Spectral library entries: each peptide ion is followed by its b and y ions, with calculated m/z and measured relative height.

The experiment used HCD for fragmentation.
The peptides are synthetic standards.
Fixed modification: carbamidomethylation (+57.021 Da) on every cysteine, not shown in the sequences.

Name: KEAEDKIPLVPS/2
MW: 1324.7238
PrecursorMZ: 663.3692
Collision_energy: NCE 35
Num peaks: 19
106.050 1 y1
203.103 100 y2
258.145 2 b2
302.171 4 y3
329.182 1 b3
407.719 1 b7²⁺
456.245 3 b8²⁺
458.225 1 b4
512.308 1 y5
512.787 3 b9²⁺
562.322 4 b10²⁺
573.251 5 b5
599.322 1 y11²⁺
701.346 6 b6
814.430 11 b7
911.483 2 b8
997.556 1 y9
1024.567 2 b9
1123.636 11 b10

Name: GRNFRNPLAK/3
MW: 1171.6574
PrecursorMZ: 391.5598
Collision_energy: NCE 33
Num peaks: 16
147.113 33 y1
214.130 2 b2
214.647 2 y4²⁺
218.150 10 y2
316.175 13 b5²⁺
373.196 100 b6²⁺
421.723 22 b7²⁺
428.287 2 y4
475.241 2 b4
478.265 33 b8²⁺
480.275 2 y8²⁺
513.783 13 b9²⁺
631.342 2 b5
842.438 2 b7
845.499 2 y7
955.522 1 b8

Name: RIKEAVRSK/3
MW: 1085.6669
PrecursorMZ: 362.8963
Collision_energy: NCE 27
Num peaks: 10
147.113 42 y1
264.169 46 b4²⁺
270.192 31 b2
280.679 26 y5²⁺
299.687 20 b5²⁺
390.246 25 y3
398.287 47 b3
489.314 37 y4
560.352 100 y5
689.394 37 y6

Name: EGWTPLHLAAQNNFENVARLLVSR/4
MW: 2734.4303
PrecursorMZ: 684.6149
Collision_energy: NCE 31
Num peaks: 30
175.119 5 y1
187.071 4 b2
262.151 2 y2
361.219 4 y3
373.151 7 b3
407.767 4 y7²⁺
435.254 1 y11³⁺
457.301 3 y8²⁺
474.198 6 b4
474.303 1 y4
514.322 20 y9²⁺
553.969 3 y14³⁺
578.844 44 y10²⁺
601.327 1 y16³⁺
652.378 46 y11²⁺
684.708 57 y18³⁺
709.399 44 y12²⁺
722.403 9 y19³⁺
754.754 100 y20³⁺
766.421 70 y13²⁺
788.436 46 y21³⁺
830.450 25 y14²⁺
850.463 4 y22³⁺
865.968 30 y15²⁺
869.470 9 y23³⁺
901.487 38 y16²⁺
958.029 24 y17²⁺
1026.558 8 y18²⁺
1076.552 2 b10
1131.627 3 y20²⁺

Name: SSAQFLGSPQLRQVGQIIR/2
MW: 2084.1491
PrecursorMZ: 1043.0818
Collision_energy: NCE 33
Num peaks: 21
175.071 3 b2
175.119 100 y1
288.203 16 y2
374.167 28 b4
401.287 5 y3
521.235 23 b5
541.843 3 y9²⁺
586.367 17 y5
634.320 4 b6
654.399 23 y11²⁺
685.436 12 y6
726.426 4 y13²⁺
778.373 6 b8
782.968 5 y14²⁺
813.494 18 y7
856.502 5 y15²⁺
899.484 5 b17²⁺
920.531 4 y16²⁺
956.050 12 y17²⁺
1272.670 12 b12
1911.045 4 b18